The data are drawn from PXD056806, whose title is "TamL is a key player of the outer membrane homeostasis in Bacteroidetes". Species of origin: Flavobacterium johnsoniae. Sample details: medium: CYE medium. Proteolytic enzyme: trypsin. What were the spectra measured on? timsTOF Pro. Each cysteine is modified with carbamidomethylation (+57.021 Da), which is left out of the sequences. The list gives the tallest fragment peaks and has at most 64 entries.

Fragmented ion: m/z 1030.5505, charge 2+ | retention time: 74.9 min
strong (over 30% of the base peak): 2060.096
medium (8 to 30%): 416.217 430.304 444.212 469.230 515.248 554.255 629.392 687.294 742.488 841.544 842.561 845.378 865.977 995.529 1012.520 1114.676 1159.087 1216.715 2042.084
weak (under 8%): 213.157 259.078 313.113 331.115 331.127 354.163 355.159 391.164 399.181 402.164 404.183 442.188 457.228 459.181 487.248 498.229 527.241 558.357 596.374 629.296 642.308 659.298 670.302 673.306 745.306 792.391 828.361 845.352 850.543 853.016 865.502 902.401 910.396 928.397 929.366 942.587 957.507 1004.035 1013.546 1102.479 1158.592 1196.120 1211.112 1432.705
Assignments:
313.11,b3-H2O+
331.13,b3+
430.30,y4+
444.21,b4+
487.25,a5+
498.23,b5-NH3+
515.25,b5+
554.26,b6-H2O+
558.36,y5+
629.39,y6+
659.30,a7+
687.29,b7+
742.49,y7+
841.54,y8+
845.35,b9+
865.50,y18++
928.40,b10-H2O+
929.37,b10-NH3+
942.59,y9+
1114.68,y11+
2060.10,precursor+
First choice: TNDLAGDGTTTATVLAQAIVK (99%)
Elemental formula: C87H150N24O33
Calculated monoisotopic mass: 2059.0797 Da
Error: +3.3 ppm
Intensity explained: 51%
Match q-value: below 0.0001
Source protein: Chaperonin GroEL (groEL, A5FIV1)
Residues the ladder does not order: T1-D3, G6-D7, G8-T9, T11-A12, A18-K21